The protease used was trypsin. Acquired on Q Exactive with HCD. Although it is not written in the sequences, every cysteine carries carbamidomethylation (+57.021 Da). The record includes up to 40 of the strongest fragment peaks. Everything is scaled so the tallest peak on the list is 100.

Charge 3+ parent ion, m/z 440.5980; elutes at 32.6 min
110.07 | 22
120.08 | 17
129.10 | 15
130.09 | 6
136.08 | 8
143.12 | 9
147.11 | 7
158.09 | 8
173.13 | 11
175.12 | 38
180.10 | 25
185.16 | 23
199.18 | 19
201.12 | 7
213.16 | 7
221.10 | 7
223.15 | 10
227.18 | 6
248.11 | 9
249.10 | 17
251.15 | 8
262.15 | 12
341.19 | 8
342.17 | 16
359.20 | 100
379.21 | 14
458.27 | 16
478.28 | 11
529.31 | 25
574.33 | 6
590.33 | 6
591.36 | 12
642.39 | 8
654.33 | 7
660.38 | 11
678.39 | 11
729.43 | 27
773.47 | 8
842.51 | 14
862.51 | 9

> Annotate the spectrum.
110.07 = Imm-H | 158.09 = y_1-NH3 | 173.13 = internal-IS-CO | 175.12 = y_1 | 180.10 = y_3^2 | 185.16 = a_2 | 201.12 = internal-IS | 213.16 = b_2 | 223.15 = internal-HI-CO | 251.15 = internal-HI | 262.15 = y_2 | 341.19 = y_3-H2O | 342.17 = y_3-NH3 | 359.20 = y_3 | 379.21 = internal-LQH | 458.27 = y_4 | 478.28 = b_4 | 529.31 = y_5 | 574.33 = b_5-NH3 | 591.36 = b_5 | 642.39 = y_6 | 660.38 = b_6-H2O | 678.39 = b_6 | 729.43 = y_7 | 773.47 = b_7-H2O | 842.51 = y_8 | 862.51 = b_8

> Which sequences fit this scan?
VLQHISLAVPSR - almost certain, 99%

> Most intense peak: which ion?
Peak m/z 359.20 -> y_3: the last 3 residues (PSR), charge 1+.

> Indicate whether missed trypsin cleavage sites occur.
None present.

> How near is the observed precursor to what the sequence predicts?
The deviation from the calculated m/z of 440.5980 is 0.0 ppm.